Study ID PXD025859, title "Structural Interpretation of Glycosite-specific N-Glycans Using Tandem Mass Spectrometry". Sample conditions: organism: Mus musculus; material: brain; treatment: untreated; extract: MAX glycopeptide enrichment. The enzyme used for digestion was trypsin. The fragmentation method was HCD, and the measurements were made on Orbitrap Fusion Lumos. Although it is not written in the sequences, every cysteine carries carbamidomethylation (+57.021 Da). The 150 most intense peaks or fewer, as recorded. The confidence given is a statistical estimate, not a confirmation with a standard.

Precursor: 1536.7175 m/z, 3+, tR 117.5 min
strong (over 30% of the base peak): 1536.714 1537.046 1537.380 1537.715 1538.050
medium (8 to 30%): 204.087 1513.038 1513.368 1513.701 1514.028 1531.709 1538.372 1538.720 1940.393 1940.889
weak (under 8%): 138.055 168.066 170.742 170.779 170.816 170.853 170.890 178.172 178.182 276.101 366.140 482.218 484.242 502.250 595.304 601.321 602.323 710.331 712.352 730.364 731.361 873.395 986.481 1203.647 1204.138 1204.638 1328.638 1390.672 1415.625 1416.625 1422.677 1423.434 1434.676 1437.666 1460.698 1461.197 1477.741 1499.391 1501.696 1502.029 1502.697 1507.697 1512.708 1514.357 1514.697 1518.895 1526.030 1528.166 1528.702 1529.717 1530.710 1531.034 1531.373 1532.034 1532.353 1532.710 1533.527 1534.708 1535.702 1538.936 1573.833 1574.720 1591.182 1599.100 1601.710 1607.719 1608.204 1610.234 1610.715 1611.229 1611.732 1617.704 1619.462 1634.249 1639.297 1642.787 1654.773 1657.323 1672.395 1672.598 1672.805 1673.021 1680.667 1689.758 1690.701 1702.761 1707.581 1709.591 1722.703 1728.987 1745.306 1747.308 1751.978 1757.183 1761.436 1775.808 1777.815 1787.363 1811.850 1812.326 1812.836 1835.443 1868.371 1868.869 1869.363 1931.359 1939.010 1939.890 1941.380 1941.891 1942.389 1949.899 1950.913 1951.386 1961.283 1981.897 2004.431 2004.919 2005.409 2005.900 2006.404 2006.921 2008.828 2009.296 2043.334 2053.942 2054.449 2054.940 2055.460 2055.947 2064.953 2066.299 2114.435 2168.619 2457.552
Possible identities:
1) VSDTVVEPYN(+0.98)ATLSIHQLVENTDETYCIDNEALYDICFR | 0.30
2) VSDTVVEPYNATLSIHQLVEN(+0.98)TDETYCIDNEALYDICFR | 0.30
3) VSDTVVEPYNATLSIHQ(+0.98)LVENTDETYCIDNEALYDICFR | 0.20
4) none of these | 0.20
The fragments leave the site open.
Observed mass: 4607.131 Da
Peak identities for the leading candidate:
482.22,y3
484.24,b5-H2O
502.25,b5
595.30,y4
601.32,b6
602.32,b6 iso1
710.33,y5
712.35,b7-H2O
730.36,b7
731.36,b7 iso1
873.40,y6
986.48,y7
1328.64,b24^2
1390.67,b13
1415.63,y11
1416.63,y11 iso1
1460.70,b26^2
1461.20,b26^2 iso1
1528.70,y12
1529.72,y12 iso1
1530.71,prec-H2O^3
1531.03,prec-H2O^3 iso1
1531.37,prec-H2O^3 iso2
1531.71,prec-H2O^3 iso3
1536.71,prec^3
1537.05,prec^3 iso1
1537.38,prec^3 iso2
1537.72,prec^3 iso3
1654.77,b29^2
1702.76,b30-H2O^2
1811.85,b32^2
1868.37,b33^2
1868.87,b33^2 iso1
1869.36,b33^2 iso2
1931.36,y32-NH3^2
1939.89,y32^2
1940.39,y32^2 iso1
1940.89,y32^2 iso2
1941.38,y32^2 iso3
1949.90,b34^2
2004.43,y33^2
2004.92,y33^2 iso1
2005.41,y33^2 iso2
2005.90,y33^2 iso3
2053.94,y34^2
2054.45,y34^2 iso1
2054.94,y34^2 iso2